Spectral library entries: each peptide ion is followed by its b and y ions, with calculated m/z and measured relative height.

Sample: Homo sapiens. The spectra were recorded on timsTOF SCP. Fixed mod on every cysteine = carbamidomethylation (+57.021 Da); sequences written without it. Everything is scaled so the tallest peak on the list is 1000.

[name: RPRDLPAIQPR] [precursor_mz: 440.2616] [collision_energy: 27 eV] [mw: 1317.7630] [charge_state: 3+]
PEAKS
341.206|1000 = y6²⁺
460.277|992 = b8²⁺
513.314|883 = y4
681.404|758 = y6
794.488|742 = y7
584.352|675 = y5
272.172|658 = y2
400.230|642 = y3
525.289|600 = b4
410.262|458 = b3
735.426|75 = b6

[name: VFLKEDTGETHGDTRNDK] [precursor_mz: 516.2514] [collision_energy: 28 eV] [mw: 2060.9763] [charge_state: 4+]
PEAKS
723.316|1000 = y13²⁺
787.838|793 = y14²⁺
522.247|694 = y9²⁺
317.169|622 = y5²⁺
665.803|606 = y12²⁺
247.144|539 = b2
471.723|492 = y8²⁺
586.768|451 = y10²⁺
633.331|451 = y5
615.279|394 = y11²⁺
851.885|254 = y15²⁺
360.228|218 = b3
805.380|218 = y7
732.393|166 = b6

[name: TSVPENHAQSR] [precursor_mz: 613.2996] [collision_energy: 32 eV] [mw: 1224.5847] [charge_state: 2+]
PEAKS
841.391|1000 = y7
836.390|736 = b8
938.444|646 = y8
598.306|609 = y5
461.247|464 = y4
1051.480|446 = b10
712.349|345 = y6
765.353|82 = b7

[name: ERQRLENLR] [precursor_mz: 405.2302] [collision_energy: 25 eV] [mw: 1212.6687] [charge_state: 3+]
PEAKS
520.286|1000 = b8²⁺
402.246|426 = y3
463.744|406 = b7²⁺
400.741|361 = y6²⁺
464.770|249 = y7²⁺
531.289|243 = y4
644.373|229 = y5

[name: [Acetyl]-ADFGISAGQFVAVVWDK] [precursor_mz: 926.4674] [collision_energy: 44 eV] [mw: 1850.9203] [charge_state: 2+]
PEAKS
433.172|1000 = b4
646.356|662 = y5
547.287|637 = y4
546.256|478 = b5
816.461|388 = y7
448.219|328 = y3
1135.542|289 = b11
633.288|244 = b6
1306.679|224 = y12
1219.647|219 = y11
376.150|189 = b3

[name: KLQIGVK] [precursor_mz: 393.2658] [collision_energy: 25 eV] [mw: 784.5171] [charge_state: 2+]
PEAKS
639.419|1000 = b6
657.429|916 = y6
242.186|874 = b2
483.329|866 = b4
303.203|782 = y3
544.345|739 = y5
540.350|681 = b5
416.287|672 = y4
370.245|546 = b3

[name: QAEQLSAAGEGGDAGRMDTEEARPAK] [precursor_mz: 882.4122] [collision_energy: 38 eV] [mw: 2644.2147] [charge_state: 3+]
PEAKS
959.440|1000 = y19²⁺
680.836|912 = y12²⁺
994.958|771 = y20²⁺
716.354|670 = y13²⁺
329.146|641 = b3
671.383|629 = y6
1038.474|629 = y21²⁺
749.848|624 = b16²⁺
1223.567|577 = y24²⁺
471.304|571 = y4
830.889|547 = y16²⁺
451.241|512 = y8²⁺
728.357|500 = b7
923.921|435 = y18²⁺
799.394|429 = b8
570.288|382 = b5
457.204|353 = b4
872.881|265 = b18²⁺
1159.046|247 = y23²⁺
657.320|235 = b6

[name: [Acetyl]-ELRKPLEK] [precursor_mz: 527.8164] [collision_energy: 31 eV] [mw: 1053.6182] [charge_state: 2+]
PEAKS
441.246|1000 = b3
486.292|473 = y4
389.239|459 = y3
908.520|432 = b7
770.488|360 = y6
276.155|329 = y2
779.477|315 = b6
614.387|162 = y5
666.393|117 = b5

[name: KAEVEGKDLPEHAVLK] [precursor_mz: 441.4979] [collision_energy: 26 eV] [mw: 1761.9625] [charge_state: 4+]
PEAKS
567.361|1000 = y5
397.232|952 = y7²⁺
359.265|744 = y3
667.341|741 = b12²⁺
430.302|695 = y4
793.457|567 = y7
511.287|561 = y9²⁺
429.222|505 = b8²⁺
534.290|505 = b10²⁺
453.774|498 = y8²⁺
614.314|491 = b6
603.846|478 = y11²⁺
371.708|450 = b7²⁺
485.764|446 = b9²⁺
668.367|446 = y12²⁺
782.422|429 = y14²⁺
428.250|415 = b4
717.901|405 = y13²⁺
598.812|395 = b11²⁺
260.197|384 = y2
857.436|381 = b8
284.184|360 = y5²⁺
575.335|343 = y10²⁺
702.859|298 = b13²⁺
696.404|239 = y6
557.293|225 = b5
970.520|221 = b9
329.182|208 = b3
1021.568|187 = y9
1196.616|183 = b11
742.409|173 = b7
906.541|163 = y8